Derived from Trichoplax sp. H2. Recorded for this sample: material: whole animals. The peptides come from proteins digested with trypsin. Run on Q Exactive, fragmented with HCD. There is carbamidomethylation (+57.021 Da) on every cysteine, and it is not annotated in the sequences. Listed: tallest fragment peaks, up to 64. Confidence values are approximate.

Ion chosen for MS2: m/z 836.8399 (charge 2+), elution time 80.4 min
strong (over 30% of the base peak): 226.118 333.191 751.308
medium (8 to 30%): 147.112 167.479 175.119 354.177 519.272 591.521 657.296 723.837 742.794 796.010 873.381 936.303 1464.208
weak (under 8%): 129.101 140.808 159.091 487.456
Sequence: GNPQQCDCGHWWK
ID confidence: 90%
Molecular formula: C71H97N23O21S2
Calculated mass: 1671.6671 Da
Share of listed intensity explained: 74%
Protein: Cytochrome c oxidase subunit 5B, mitochondrial (TRIADDRAFT_64068, B3S274)
Protein positions: 131-143
Peak annotations:
- 129.10: y1-H2O
- 147.11: y1
- 159.09: imm. W
- 226.12: internal PQ
- 333.19: y2
- 354.18: internal PQQ
- 519.27: y3
- 742.79: y11-NH3++
- 751.31: y11++
- 873.38: y6